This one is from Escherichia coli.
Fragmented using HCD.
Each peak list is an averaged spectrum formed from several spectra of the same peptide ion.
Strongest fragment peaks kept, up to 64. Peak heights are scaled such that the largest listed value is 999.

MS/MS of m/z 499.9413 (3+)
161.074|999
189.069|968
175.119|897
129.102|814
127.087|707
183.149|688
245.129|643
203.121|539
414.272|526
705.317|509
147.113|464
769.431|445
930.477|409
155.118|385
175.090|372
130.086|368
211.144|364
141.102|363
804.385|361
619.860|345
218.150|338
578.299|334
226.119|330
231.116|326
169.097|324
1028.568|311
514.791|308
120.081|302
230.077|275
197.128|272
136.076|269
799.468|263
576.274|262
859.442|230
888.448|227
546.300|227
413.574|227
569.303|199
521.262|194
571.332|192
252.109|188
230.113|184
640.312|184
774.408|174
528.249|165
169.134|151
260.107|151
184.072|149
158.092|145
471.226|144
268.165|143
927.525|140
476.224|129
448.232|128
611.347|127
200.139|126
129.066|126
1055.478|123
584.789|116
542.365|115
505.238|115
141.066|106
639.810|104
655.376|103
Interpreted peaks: 147.113 = y1; 218.150 = y2; 414.272 = y4; 542.365 = y5; 799.468 = y7; 927.525 = y8; 1028.568 = y9; 514.791 = y9(2+); 571.332 = y10(2+); 619.860 = y11(2+); 413.574 = y11(3+); 655.376 = y12(2+); 189.069 = b2; 260.107 = b3; 129.102 = y1-H2O; 130.086 = y1-NH3; 200.139 = y2-H2O; 611.347 = y11-NH3(2+); 161.074 = a2; 268.165 = PVA internal
Best hit: GMAPLTQEQKPVAK
P(correct): 0.99
Other candidates: none close
PTMs: none | Molecular formula: C65H112N18O20S | Calculated mass: 1496.8021 Da | Cleavages seen: 10 of 13 | Taxon: Escherichia coli | Order taken from the database: G1-M2, E8-Q9, P11-V12